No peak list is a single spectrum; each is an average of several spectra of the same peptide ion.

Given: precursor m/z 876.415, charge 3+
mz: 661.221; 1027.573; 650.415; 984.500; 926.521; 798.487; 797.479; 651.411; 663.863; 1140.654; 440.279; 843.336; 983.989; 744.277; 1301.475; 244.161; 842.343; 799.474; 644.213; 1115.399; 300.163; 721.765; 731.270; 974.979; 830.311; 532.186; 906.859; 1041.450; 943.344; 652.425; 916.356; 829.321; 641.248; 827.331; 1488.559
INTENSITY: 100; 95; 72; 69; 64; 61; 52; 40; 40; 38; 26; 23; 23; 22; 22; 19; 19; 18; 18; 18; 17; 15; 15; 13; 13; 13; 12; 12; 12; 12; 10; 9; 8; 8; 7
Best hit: AETDDEPANN[Deamidated]GWWLTEFPLPVPK
Match probability: 0.95
Explained intensity: 67%
Residues the ladder does not order: A1-D5, P7-A8, N10-G11, P18-L19, P20-V21, P22-K23
Identified fragments: 244.161 = y2, 300.163 = int WL, 440.279 = y4, 532.186 = b5, 650.415 = y6, 651.411 = y6 M+1, 652.425 = y6 M+2, 661.221 = b6, 663.863 = y11++, 797.479 = y7, 829.321 = b8, 926.521 = y8, 943.344 = b9, 974.979 = y17-H2O++, 983.989 = y17++, 1027.573 = y9, 1115.399 = b11, 1140.654 = y10, 1301.475 = b12

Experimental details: In terms of species, the sample is from Zea mays. Fragmentation: CID.